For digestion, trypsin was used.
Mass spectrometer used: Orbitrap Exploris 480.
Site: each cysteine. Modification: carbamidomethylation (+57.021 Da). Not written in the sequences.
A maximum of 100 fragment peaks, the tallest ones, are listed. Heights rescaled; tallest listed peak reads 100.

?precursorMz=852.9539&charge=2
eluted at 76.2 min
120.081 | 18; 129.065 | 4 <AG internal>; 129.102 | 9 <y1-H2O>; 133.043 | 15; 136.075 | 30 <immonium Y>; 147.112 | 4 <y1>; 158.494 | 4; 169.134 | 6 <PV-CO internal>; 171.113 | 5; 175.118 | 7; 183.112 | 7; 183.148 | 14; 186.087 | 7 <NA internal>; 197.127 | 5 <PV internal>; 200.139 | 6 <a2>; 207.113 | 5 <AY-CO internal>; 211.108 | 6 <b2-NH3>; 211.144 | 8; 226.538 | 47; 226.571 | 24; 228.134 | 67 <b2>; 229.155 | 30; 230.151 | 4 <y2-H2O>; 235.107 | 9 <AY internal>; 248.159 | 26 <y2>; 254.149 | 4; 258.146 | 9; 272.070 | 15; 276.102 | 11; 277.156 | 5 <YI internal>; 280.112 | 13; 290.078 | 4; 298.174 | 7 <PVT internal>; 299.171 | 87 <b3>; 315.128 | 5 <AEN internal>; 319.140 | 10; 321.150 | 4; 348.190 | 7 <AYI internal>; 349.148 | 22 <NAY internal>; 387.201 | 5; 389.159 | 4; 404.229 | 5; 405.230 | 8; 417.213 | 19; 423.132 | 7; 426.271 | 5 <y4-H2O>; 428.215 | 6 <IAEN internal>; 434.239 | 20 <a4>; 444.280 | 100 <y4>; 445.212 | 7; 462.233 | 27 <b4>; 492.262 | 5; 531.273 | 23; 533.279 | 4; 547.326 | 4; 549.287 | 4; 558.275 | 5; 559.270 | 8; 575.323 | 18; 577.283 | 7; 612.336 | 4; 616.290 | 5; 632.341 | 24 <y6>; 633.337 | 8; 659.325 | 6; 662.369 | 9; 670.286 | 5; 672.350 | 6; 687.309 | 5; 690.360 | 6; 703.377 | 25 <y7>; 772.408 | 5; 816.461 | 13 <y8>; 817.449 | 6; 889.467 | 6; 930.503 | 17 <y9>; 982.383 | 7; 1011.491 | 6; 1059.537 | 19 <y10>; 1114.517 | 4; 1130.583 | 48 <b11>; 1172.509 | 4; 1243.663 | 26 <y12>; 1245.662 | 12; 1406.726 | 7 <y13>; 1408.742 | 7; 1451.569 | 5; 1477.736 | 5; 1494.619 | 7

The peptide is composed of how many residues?
16 residues long.

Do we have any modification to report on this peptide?
No, there is none to report.

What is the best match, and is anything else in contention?
INAYIAENLAGMPVTK
Confidence in the match: confident

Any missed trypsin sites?
The peptide contains none.

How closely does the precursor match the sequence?
Theoretical m/z 852.9531; mass error +0.9 ppm.

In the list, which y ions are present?
y1, y2, y4, y6, y7, y8, y9, y10, y12 and y13.

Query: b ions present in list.
b2, b3, b4 and b11.